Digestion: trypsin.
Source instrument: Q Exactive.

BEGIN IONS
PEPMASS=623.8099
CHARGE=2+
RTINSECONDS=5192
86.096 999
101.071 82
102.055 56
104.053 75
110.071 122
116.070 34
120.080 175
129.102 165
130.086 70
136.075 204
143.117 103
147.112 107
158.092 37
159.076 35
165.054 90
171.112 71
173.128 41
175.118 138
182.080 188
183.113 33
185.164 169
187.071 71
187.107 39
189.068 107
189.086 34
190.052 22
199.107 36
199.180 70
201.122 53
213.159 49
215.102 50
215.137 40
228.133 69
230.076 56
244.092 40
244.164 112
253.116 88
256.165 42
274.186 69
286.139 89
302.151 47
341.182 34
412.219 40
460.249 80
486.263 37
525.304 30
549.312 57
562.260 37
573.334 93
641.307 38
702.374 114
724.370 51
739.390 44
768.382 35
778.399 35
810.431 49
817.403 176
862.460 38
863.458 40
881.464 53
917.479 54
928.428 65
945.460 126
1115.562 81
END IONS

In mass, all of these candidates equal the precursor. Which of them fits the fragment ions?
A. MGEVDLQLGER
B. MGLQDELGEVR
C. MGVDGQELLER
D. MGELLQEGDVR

MGLQDELGEVR, choice B. Matched b and y ions stand at 3 for A, 10 for B, 3 for C and 4 for D.

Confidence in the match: 99%
Explained peaks: 175.12 y1 +R, 274.19 y2 +V, 460.25 y4 +GE, 573.33 y5 +L, 702.37 y6 +E, 817.40 y7 +D, 945.46 y8 +Q, 1115.56 y10 +GL, 189.07 b2 +MG, 302.15 b3 +L, 158.09 y1-NH3, 928.43 y8-NH3, 286.14 internal GEV, 86.10 L/I immonium, 101.07 Q immonium, 102.06 E immonium, 104.05 M immonium